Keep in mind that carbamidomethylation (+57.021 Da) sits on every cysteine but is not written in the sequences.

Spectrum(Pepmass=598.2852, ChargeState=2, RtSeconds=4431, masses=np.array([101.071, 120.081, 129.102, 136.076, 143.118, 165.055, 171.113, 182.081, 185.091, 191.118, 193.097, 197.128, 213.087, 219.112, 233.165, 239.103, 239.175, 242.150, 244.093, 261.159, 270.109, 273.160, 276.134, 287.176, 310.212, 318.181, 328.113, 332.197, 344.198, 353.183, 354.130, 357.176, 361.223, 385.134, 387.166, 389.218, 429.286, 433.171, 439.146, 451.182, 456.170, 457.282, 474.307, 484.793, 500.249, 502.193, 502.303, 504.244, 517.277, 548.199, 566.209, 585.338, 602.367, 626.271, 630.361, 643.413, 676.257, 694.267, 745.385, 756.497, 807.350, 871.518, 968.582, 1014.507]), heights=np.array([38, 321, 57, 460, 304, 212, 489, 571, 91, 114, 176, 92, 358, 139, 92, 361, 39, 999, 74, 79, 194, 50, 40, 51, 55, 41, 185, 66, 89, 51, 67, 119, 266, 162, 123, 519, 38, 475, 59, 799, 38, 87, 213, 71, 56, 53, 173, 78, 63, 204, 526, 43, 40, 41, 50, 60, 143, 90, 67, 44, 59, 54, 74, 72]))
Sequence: GLAFIQDPDGY
ID confidence: 99%
Mods: none; Molecular formula: C55H78N12O18; Protein: Lactoylglutathione lyase (GLO1, Q04760); Position in protein: 160-170; Observed mass: 1194.556 Da
Assigned peaks:
101.07 → immonium Q
120.08 → immonium F
136.08 → immonium Y
143.12 → a2
171.11 → b2
182.08 → y1
185.09 → internal DP-CO
191.12 → internal AF-CO
213.09 → internal DP
219.11 → internal AF
233.17 → internal FI-CO
239.10 → y2
242.15 → b3
244.09 → internal QD
261.16 → internal FI
270.11 → internal PDG
328.11 → internal DPD
332.20 → internal LAF
354.13 → y3
357.18 → internal IQD
361.22 → a4
385.13 → internal DPDG
389.22 → b4
433.17 → y4-H2O
451.18 → y4
456.17 → internal QDPD
474.31 → a5
502.30 → b5
504.24 → internal FIQD
548.20 → y5-H2O
566.21 → y5
602.37 → a6
630.36 → b6
676.26 → y6-H2O
694.27 → y6
745.39 → b7
807.35 → y7

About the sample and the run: Origin (species): Homo sapiens. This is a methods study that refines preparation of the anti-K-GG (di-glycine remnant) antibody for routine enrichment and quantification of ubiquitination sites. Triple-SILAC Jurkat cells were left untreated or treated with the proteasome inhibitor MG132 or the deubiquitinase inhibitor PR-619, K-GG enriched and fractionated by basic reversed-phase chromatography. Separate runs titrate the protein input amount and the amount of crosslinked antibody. Sample details: extract: K-GG peptide immunoprecipitation; dose: 5 mg protein input. Fragment ions were generated by HCD.